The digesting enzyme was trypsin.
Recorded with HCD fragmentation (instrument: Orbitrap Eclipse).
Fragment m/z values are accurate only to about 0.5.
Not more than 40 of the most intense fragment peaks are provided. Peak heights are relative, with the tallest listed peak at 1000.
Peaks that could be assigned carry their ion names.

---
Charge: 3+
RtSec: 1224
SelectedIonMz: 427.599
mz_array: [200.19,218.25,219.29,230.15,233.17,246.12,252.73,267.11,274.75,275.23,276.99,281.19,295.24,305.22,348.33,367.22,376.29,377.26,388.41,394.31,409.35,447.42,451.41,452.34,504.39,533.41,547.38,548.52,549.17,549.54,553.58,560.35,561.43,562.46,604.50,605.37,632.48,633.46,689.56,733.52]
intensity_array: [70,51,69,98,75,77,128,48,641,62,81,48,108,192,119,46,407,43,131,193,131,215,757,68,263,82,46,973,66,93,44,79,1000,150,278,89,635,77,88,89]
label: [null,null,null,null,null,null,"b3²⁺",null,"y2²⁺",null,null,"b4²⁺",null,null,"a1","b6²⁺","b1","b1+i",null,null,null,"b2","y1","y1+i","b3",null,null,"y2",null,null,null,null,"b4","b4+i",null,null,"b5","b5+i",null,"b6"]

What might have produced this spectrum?
[TMTpro]-AAGGATPK[TMTpro]
Match confidence: 99%
Other candidates: none

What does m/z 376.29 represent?
m/z 376.29 is due to b1, that is, the first residue (A), charge 1+.

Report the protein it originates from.
Histone H1.2 (H1-2, P16403), residues 141 to 148.

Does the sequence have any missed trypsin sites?
No missed cleavages.